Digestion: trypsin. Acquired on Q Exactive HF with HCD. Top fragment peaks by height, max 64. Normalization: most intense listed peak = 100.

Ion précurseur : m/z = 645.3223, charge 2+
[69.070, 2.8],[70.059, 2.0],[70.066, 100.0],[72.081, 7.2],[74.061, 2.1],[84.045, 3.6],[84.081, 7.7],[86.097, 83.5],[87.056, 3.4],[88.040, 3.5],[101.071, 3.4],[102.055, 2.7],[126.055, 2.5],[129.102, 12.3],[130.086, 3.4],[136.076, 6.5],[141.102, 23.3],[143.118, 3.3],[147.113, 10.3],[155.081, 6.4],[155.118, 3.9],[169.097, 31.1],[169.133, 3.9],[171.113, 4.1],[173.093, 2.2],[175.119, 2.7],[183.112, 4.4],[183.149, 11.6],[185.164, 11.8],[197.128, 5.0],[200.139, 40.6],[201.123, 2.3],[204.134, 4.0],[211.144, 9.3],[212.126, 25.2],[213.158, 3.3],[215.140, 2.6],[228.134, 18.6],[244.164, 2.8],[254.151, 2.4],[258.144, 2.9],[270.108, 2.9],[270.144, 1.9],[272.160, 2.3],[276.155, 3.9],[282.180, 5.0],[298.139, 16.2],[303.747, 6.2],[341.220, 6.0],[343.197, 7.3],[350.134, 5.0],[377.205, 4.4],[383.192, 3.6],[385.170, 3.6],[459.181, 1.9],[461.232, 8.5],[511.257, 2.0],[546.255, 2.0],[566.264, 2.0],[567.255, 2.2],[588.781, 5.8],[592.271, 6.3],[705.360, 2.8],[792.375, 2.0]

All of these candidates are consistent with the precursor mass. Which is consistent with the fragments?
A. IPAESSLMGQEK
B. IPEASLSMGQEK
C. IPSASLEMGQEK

A, sequence IPAESSLMGQEK.

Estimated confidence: confident, 99%
Matched peaks: immonium P (70.066); immonium E-H2O (84.045); immonium K-NH3 (84.081); immonium L/I (86.097); immonium Q (101.071); immonium E (102.055); y1-H2O (129.102); y1-NH3 (130.086); internal-PA-CO (141.102); y1 (147.113); internal-PA (169.097); internal-SL-H2O (183.112); a2 (183.149); internal-SL (201.123); b2 (211.144); y2-H2O (258.144); y2 (276.155); b3 (282.180); internal-PAE (298.139); internal-PAES (385.170); y4 (461.232); y11(2+) (588.781); y5 (592.271); y6 (705.360)